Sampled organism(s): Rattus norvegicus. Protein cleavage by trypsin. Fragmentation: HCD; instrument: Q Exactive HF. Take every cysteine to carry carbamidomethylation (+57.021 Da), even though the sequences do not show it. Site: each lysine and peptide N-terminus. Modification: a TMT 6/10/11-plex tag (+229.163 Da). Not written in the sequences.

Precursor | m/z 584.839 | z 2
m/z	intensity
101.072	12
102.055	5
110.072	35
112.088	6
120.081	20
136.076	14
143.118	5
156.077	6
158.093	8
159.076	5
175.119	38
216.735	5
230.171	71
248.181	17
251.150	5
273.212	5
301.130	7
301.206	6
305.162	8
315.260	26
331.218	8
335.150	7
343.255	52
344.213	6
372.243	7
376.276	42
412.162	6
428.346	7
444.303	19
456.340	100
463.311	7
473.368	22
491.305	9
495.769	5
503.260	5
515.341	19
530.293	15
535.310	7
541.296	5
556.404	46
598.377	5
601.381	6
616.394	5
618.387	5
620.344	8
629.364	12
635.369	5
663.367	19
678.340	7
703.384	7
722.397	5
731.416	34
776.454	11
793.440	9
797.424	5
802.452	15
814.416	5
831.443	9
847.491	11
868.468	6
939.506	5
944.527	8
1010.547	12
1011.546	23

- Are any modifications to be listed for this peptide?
  No, there is none to report.

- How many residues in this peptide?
  8 residues long.

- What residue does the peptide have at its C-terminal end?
  Arginine, i.e. R.

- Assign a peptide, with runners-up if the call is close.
  AAYQLAFR, near certain, 99%

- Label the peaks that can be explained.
  101.07: imm(Q), 112.09: imm(R-NH3), 120.08: imm(F), 136.08: imm(Y), 158.09: y1-NH3, 175.12: y1, 230.17: tag ion, 273.21: a1, 301.21: b1, 305.16: y2-NH3, 372.24: b2, 535.31: b3, 635.37: a4, 663.37: b4, 776.45: b5, 797.42: y6, 847.49: b6, 868.47: y7

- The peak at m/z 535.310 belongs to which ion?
  m/z 535.310 is assigned as b3, that is, the first 3 residues (AAY), charge 1+.

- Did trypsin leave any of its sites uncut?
  No, none.